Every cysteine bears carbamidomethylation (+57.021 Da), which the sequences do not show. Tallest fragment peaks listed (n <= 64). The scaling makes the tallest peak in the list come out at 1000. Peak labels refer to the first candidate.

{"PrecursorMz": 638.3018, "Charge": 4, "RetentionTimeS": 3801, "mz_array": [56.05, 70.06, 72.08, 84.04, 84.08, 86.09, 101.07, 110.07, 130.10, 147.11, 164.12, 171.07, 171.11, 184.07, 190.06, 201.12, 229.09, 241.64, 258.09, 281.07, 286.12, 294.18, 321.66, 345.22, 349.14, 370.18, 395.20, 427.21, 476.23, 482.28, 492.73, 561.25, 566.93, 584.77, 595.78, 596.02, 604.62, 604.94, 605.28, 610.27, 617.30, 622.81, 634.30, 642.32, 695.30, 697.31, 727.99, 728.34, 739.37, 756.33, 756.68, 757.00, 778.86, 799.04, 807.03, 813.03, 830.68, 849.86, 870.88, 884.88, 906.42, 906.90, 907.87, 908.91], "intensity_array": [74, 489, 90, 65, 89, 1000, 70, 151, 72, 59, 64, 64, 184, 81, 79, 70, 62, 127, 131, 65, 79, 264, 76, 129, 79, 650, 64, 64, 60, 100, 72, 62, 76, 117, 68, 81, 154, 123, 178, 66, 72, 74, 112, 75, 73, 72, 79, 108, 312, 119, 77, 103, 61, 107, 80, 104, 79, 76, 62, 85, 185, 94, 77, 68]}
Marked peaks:
m/z 345.22: y3
m/z 482.28: y4
m/z 642.32: y5
m/z 321.66: y5^2
m/z 739.37: y6
m/z 370.18: y6^2
m/z 728.34: y12^2
m/z 756.33: y20^3
m/z 813.03: y22^3
m/z 171.11: b2
m/z 906.42: b17^2
m/z 258.09: int(PC)
m/z 70.06: Imm-P
m/z 72.08: Imm-V
m/z 86.09: Imm-L/I
m/z 101.07: Imm-Q
m/z 110.07: Imm-H
ID: LGLSGTELSAQTVTYHDPCHLGR with a calcium ion in place of two protons (+37.947 Da) (unlocalised) [0.40]

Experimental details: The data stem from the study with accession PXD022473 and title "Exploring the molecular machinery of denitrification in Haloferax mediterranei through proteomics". Sample: Haloferax mediterranei ATCC 33500. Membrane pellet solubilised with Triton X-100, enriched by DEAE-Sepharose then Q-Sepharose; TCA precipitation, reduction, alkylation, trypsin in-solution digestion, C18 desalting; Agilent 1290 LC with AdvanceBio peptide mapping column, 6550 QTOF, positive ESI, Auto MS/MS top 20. The sample: strain: R-4 (ATCC 33500); material: membrane fraction (detergent micelles); genotype: wild type; treatment: anaerobic with 50 mM nitrate (denitrifying); time: 6 days anaerobic incubation; medium: 20% salt water with 0.5% yeast extract; extract: Triton X-100 solubilised membrane proteins; method: reversed-phase peptide LC, positive ESI QTOF, Auto MS/MS. For digestion, trypsin was used. The fragments were produced by CID.